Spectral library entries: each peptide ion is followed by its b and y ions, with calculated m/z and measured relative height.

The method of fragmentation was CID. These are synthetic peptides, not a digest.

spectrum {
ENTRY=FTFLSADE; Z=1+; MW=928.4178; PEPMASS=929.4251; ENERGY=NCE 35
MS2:
334.124 / 20 (y3+)
396.192 / 80 (b3+)
421.157 / 60 (y4+)
509.276 / 290 (b4+)
534.241 / 250 (y5+)
596.308 / 180 (b5+)
667.345 / 480 (b6+)
681.309 / 300 (y6+)
782.357 / 999 (y7+)
}

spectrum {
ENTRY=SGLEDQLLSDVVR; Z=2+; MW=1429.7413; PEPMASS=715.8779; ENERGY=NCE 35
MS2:
258.145 / 40 (b3+)
274.187 / 100 (y2+)
373.256 / 100 (y3+)
387.187 / 70 (b4+)
488.283 / 330 (y4+)
502.214 / 100 (b5+)
575.315 / 999 (y5+)
587.309 / 30 (y10++)
630.273 / 140 (b6+)
643.851 / 100 (y11++)
672.362 / 20 (y12++)
688.399 / 759 (y6+)
743.357 / 270 (b7+)
801.483 / 370 (y7+)
856.441 / 430 (b8+)
929.541 / 210 (y8+)
943.473 / 130 (b9+)
1044.568 / 320 (y9+)
1058.500 / 70 (b10+)
1157.568 / 110 (b11+)
1173.611 / 140 (y10+)
1256.637 / 170 (b12+)
}

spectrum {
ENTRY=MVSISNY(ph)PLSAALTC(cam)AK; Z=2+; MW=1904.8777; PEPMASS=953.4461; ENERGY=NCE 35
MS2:
318.148 / 20 (b3+)
378.181 / 60 (y3+)
431.232 / 30 (b4+)
479.228 / 180 (y4+)
518.264 / 10 (b5+)
592.312 / 160 (y5+)
632.307 / 20 (b6+)
637.796 / 30 (y11++)
663.349 / 180 (y6+)
694.818 / 40 (y12++)
734.387 / 140 (y7+)
738.334 / 230 (y13++)
794.876 / 300 (y14++)
821.419 / 210 (y8+)
838.392 / 370 (y15++)
875.337 / 230 (b7+)
887.926 / 70 (y16++)
934.503 / 80 (y9+)
972.390 / 20 (b8+)
1031.555 / 999 (y10+)
1085.474 / 100 (b9+)
1172.506 / 30 (b10+)
1243.543 / 50 (b11+)
1274.585 / 160 (y11+)
1314.580 / 70 (b12+)
1388.628 / 190 (y12+)
1427.664 / 90 (b13+)
1475.660 / 460 (y13+)
1528.712 / 30 (b14+)
1588.744 / 20 (y14+)
1675.776 / 20 (y15+)
1688.742 / 20 (b15+)
1759.779 / 40 (b16+)
}

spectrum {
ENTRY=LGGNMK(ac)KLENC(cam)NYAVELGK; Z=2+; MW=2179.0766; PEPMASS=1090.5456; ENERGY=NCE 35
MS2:
317.218 / 100 (y3+)
342.177 / 20 (b4+)
446.261 / 440 (y4+)
473.218 / 130 (b5+)
507.276 / 20 (b9++)
527.255 / 30 (y9++)
545.329 / 240 (y5+)
564.298 / 10 (b10++)
584.277 / 40 (y10++)
616.366 / 390 (y6+)
643.323 / 300 (b6+)
644.313 / 100 (b11++)
648.798 / 30 (y11++)
701.334 / 20 (b12++)
705.340 / 50 (y12++)
769.388 / 60 (y13++)
771.418 / 310 (b7+)
779.430 / 230 (y7+)
782.866 / 100 (b13++)
818.385 / 130 (b14++)
854.440 / 330 (y14++)
867.919 / 330 (b15++)
884.502 / 509 (b8+)
893.473 / 180 (y8+)
919.961 / 90 (y15++)
932.440 / 170 (b16++)
976.982 / 110 (y16++)
988.982 / 140 (b17++)
1005.493 / 400 (y17++)
1013.545 / 629 (b9+)
1017.493 / 140 (b18++)
1034.004 / 110 (y18++)
1053.503 / 380 (y9+)
1127.588 / 280 (b10+)
1167.546 / 739 (y10+)
1287.618 / 140 (b11+)
1296.589 / 929 (y11+)
1401.661 / 190 (b12+)
1409.673 / 999 (y12+)
1537.768 / 599 (y13+)
1564.725 / 220 (b13+)
1635.762 / 230 (b14+)
1707.873 / 140 (y14+)
1734.830 / 519 (b15+)
1838.914 / 10 (y15+)
1863.873 / 280 (b16+)
1976.957 / 80 (b17+)
}

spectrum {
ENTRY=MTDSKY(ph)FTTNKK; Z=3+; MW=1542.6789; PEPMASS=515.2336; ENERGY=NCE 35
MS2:
233.095 / 70 (b2+)
245.653 / 40 (y4++)
348.122 / 10 (b3+)
369.711 / 10 (y6++)
389.251 / 20 (y3+)
477.177 / 30 (b7++)
490.298 / 60 (y4+)
491.226 / 30 (y7++)
555.273 / 20 (y8++)
591.346 / 50 (y5+)
598.789 / 200 (y9++)
656.303 / 749 (y10++)
699.294 / 50 (b11++)
706.826 / 999 (y11++)
738.414 / 20 (y6+)
}

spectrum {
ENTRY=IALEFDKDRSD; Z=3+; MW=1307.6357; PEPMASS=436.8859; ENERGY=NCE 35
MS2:
185.128 / 70 (b2+)
409.226 / 10 (b7++)
427.255 / 10 (b4+)
441.701 / 10 (y7++)
506.223 / 60 (y8++)
562.765 / 999 (y9++)
598.283 / 709 (y10++)
}

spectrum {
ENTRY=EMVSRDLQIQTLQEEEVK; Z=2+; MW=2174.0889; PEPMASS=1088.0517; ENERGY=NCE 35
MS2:
375.224 / 45 (y3+)
504.266 / 170 (y4+)
536.776 / 11 (b9++)
600.806 / 34 (b10++)
603.292 / 79 (b5+)
608.825 / 23 (y10++)
633.309 / 170 (y5+)
651.330 / 34 (b11++)
672.854 / 23 (y11++)
707.872 / 34 (b12++)
718.319 / 318 (b6+)
729.396 / 68 (y12++)
761.368 / 261 (y6+)
771.901 / 79 (b13++)
831.403 / 250 (b7+)
836.422 / 57 (b14++)
864.960 / 45 (y14++)
874.452 / 272 (y7+)
900.943 / 45 (b15++)
908.476 / 136 (y15++)
958.010 / 136 (y16++)
959.461 / 693 (b8+)
965.465 / 79 (b16++)
975.499 / 465 (y8+)
1014.999 / 114 (b17++)
1023.530 / 999 (y17++)
1072.546 / 897 (b9+)
1103.558 / 227 (y9+)
1200.604 / 749 (b10+)
1216.642 / 386 (y10+)
1301.652 / 329 (b11+)
1344.701 / 114 (y11+)
1414.736 / 874 (b12+)
1457.785 / 386 (y12+)
1542.794 / 465 (b13+)
1572.812 / 102 (y13+)
1671.837 / 352 (b14+)
1800.880 / 250 (b15+)
1815.945 / 23 (y15+)
1929.922 / 420 (b16+)
}

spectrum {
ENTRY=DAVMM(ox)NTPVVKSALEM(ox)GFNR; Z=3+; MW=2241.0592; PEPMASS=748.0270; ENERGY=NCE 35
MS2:
286.140 / 90 (b3+)
289.162 / 30 (y2+)
320.647 / 10 (y5++)
385.169 / 20 (y6++)
417.180 / 50 (b4+)
436.230 / 30 (y3+)
441.711 / 60 (y7++)
477.229 / 10 (y8++)
493.252 / 100 (y4+)
520.745 / 20 (y9++)
564.216 / 60 (b5+)
584.793 / 160 (y10++)
601.799 / 50 (b11++)
634.327 / 170 (y11++)
640.287 / 140 (y5+)
645.315 / 50 (b12++)
678.259 / 70 (b6+)
680.834 / 270 (b13++)
683.861 / 130 (y12++)
732.387 / 609 (y13++)
737.376 / 170 (b14++)
769.330 / 210 (y6+)
779.306 / 100 (b7+)
782.911 / 230 (y14++)
801.897 / 90 (b15++)
839.933 / 210 (y15++)
875.415 / 130 (b16++)
876.359 / 60 (b8+)
882.414 / 320 (y7+)
903.925 / 70 (b17++)
913.450 / 599 (y16++)
953.451 / 70 (y8+)
975.427 / 70 (b9+)
977.460 / 130 (b18++)
978.971 / 999 (y17++)
1028.505 / 100 (y18++)
1034.481 / 120 (b19++)
1040.483 / 60 (y9+)
1064.023 / 20 (y19++)
1074.496 / 70 (b10+)
1360.660 / 20 (b13+)
}

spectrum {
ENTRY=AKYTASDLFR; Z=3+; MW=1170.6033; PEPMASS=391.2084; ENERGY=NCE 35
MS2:
175.119 / 83 (y1+)
200.139 / 146 (b2+)
218.139 / 166 (y3++)
268.147 / 375 (b5++)
275.653 / 250 (y4++)
311.663 / 333 (b6++)
319.169 / 812 (y5++)
322.187 / 999 (y2+)
354.687 / 114 (y6++)
363.203 / 219 (b3+)
369.177 / 541 (b7++)
425.719 / 229 (b8++)
435.271 / 593 (y3+)
464.250 / 94 (b4+)
486.743 / 135 (y8++)
499.253 / 21 (b9++)
535.287 / 552 (b5+)
550.298 / 520 (y4+)
622.320 / 125 (b6+)
637.330 / 395 (y5+)
708.367 / 10 (y6+)
737.346 / 166 (b7+)
}

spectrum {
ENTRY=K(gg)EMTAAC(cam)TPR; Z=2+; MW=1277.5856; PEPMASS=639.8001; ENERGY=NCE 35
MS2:
272.172 / 120 (y2+)
372.188 / 230 (b2+)
373.219 / 210 (y3+)
388.690 / 20 (y7++)
503.228 / 330 (b3+)
504.218 / 80 (b8++)
533.250 / 230 (y4+)
552.744 / 20 (b9++)
604.287 / 589 (y5+)
675.324 / 559 (y6+)
746.350 / 140 (b6+)
776.372 / 579 (y7+)
906.381 / 150 (b7+)
907.412 / 999 (y8+)
1007.428 / 130 (b8+)
1036.455 / 110 (y9+)
}

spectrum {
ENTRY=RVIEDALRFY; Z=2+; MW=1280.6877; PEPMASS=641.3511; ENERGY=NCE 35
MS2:
329.150 / 50 (y2+)
369.261 / 20 (b3+)
477.280 / 330 (b8++)
485.251 / 30 (y3+)
498.303 / 150 (b4+)
550.814 / 160 (b9++)
598.335 / 30 (y4+)
613.330 / 999 (b5+)
669.372 / 969 (y5+)
684.367 / 110 (b6+)
784.399 / 160 (y6+)
797.452 / 130 (b7+)
913.441 / 40 (y7+)
1026.526 / 90 (y8+)
1125.594 / 110 (y9+)
}